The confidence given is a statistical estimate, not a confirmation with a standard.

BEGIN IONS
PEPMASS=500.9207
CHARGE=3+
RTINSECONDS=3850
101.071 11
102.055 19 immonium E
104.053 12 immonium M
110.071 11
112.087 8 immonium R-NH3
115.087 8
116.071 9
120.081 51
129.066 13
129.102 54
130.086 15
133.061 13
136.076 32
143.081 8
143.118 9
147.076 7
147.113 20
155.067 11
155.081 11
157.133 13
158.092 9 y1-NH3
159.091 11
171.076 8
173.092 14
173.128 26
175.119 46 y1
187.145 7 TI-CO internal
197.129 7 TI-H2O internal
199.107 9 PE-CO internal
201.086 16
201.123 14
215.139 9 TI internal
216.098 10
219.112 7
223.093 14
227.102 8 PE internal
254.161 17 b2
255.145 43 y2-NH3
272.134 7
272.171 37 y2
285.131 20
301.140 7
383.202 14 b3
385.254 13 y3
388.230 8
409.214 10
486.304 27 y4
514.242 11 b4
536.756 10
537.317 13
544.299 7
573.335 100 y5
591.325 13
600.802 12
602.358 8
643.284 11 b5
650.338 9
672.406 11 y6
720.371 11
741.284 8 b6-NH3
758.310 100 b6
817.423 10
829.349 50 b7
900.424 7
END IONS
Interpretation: RPEMEDAVSTIPR
Conf.: confident, 99%
Not ruled out: none close
Theoretical neutral mass: 1499.7402 Da
Error: +0.0 ppm
Explained intensity: 51%
Backbone bonds with an ion: 11 of 12
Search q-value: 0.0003
Residues whose order the peaks leave open: R1-P2

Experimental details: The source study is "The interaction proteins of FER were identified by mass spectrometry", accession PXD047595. Sample organism: Arabidopsis thaliana. Sample details: genotype: FER-GFP transgenic; treatment: FER-GFP pull-down. enzyme=trypsin. The spectra come from Q Exactive Plus, and fragmentation was by HCD.